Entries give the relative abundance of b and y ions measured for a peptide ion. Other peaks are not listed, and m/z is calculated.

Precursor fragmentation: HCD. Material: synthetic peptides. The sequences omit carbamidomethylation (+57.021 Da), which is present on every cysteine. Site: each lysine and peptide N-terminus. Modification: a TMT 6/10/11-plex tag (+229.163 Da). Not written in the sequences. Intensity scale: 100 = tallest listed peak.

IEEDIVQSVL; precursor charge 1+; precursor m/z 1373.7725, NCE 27
928.519;100 "b6" / 1056.578;72 "b7" / 829.450;68 "b5" / 716.366;60 "b4" / 1242.678;55 "b9"
1143.609;53 "b8" / 472.297;12 "b2" / 601.339;12 "b3" / 446.261;1 "y4" / 1031.526;1 "y9"

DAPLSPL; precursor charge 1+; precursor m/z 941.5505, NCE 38
345.197;100 "b1" / 416.234;84 "b2" / 513.287;44 "b3" / 626.371;43 "b4" / 229.155;30 "y2"
713.403;26 "b5" / 316.187;11 "y3" / 526.324;3 "y5"

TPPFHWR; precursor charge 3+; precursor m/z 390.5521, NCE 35
331.218;100 "b1" / 498.257;31 "y3" / 361.198;27 "y2" / 175.119;19 "y1" / 645.326;13 "y4"
249.632;12 "y3^2+" / 742.378;10 "y5" / 672.392;6 "b4" / 420.219;3 "y6^2+" / 428.271;3 "b2"
371.693;2 "y5^2+" / 839.431;1 "y6"

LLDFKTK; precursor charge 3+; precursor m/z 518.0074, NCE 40
491.328;100 "y4^2+" / 571.365;86 "b3" / 343.254;45 "b1" / 605.384;39 "y6^2+" / 477.323;32 "y2"
376.276;29 "y1" / 456.338;20 "b2" / 548.842;20 "y5^2+" / 718.434;8 "b4" / 538.349;7 "b5^2+"
417.794;5 "y3^2+" / 588.873;5 "b6^2+" / 1096.677;5 "y5" / 981.650;4 "y4" / 1209.761;4 "y6"
834.581;3 "y3"

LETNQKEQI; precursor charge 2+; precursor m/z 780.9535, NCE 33
715.406;100 "b8^2+" / 651.377;81 "b7^2+" / 343.254;46 "b1" / 472.297;41 "b2" / 586.856;36 "b6^2+"
1218.653;33 "y8" / 1089.610;25 "y7" / 746.461;19 "y4" / 573.345;16 "b3" / 815.446;16 "b5"
988.562;13 "y6" / 687.387;12 "b4" / 874.520;12 "y5" / 1301.747;3 "b7" / 609.830;2 "y8^2+"

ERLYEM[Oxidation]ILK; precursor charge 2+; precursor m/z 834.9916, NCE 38
376.276;100 "y1" / 489.360;40 "y2" / 515.314;35 "b2" / 920.504;33 "b5" / 602.444;20 "y3"
359.213;18 "b1" / 628.398;8 "b3" / 791.461;8 "b4" / 655.889;7 "y8^2+" / 1293.707;5 "b8"
534.273;2 "b6^2+" / 647.357;2 "b8^2+" / 878.522;2 "y5"

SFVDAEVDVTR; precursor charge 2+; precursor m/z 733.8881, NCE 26
678.366;100 "b4" / 789.410;93 "y7" / 375.235;91 "y3" / 1092.541;80 "b8" / 878.446;30 "b6"
589.330;29 "y5" / 175.119;20 "y1" / 563.339;16 "b3" / 1003.505;15 "y9" / 317.202;14 "b1"
464.271;14 "b2" / 904.437;14 "y8" / 749.403;10 "b5" / 977.514;10 "b7" / 1292.657;8 "b10"
718.373;4 "y6" / 276.167;2 "y2"

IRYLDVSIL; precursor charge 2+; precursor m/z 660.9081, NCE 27
595.361;100 "b8^2+" / 445.768;42 "b5^2+" / 538.819;35 "b7^2+" / 245.186;8 "y2" / 1076.630;8 "b7"
495.303;7 "b6^2+" / 989.598;4 "b6" / 132.102;3 "y1" / 332.218;2 "y3" / 388.255;2 "b4^2+"
890.530;2 "b5" / 1189.714;2 "b8" / 343.254;1 "b1"

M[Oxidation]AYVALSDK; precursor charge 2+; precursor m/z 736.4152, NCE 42
376.276;100 "y1" / 578.335;29 "y3" / 762.456;24 "y5" / 691.419;19 "y4" / 491.303;17 "y2"
377.206;14 "b1" / 548.316;12 "y8^2+" / 861.524;9 "y6" / 448.243;8 "b2" / 611.306;6 "b3"
1024.588;5 "y7" / 1095.625;5 "y8" / 710.374;3 "b4" / 781.412;2 "b5"

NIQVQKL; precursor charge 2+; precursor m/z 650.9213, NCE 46
344.213;100 "b1" / 585.356;92 "b3" / 457.297;50 "b2" / 684.424;25 "b4" / 617.418;24 "y3"
489.360;23 "y2" / 716.487;17 "y4" / 812.483;15 "b5" / 844.545;12 "y5"

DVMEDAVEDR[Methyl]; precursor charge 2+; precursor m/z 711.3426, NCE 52
345.197;100 "b1" / 189.135;86 "y1" / 444.266;32 "b2" / 304.162;24 "y2" / 819.376;21 "b5"
575.306;14 "b3" / 603.310;7 "y5" / 704.349;7 "b4" / 433.204;2 "y3" / 890.413;2 "b6"